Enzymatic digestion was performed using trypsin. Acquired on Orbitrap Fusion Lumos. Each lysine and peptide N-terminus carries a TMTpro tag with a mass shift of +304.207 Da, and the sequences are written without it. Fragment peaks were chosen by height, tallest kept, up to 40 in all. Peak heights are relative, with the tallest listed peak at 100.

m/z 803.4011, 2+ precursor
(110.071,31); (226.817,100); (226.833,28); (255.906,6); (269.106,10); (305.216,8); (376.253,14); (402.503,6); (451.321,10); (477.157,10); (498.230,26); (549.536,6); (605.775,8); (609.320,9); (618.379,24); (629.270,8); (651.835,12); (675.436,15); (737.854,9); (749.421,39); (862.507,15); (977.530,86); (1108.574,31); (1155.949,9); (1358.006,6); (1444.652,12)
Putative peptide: ALEMIDMHGGDL [99%]
Modifications: only the fixed ones; Elemental formula: C62[13C]7H113N15[15N]2O22S2; Calculated mass: 1604.7863 Da; Matched intensity: 58%; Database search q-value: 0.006; Measured neutral mass: 1604.788 Da; Peptide ends: one end was not made by the enzyme
Assigned peaks:
- y5, 498.230
- y6, 629.270
- b1, 376.253
- b3, 618.379
- b4, 749.421
- b5, 862.507
- b6, 977.530
- b7, 1108.574
- b9²⁺, 651.835
- b11²⁺, 737.854
- MH internal, 269.106
- Imm-H, 110.071
- whole tag, 305.216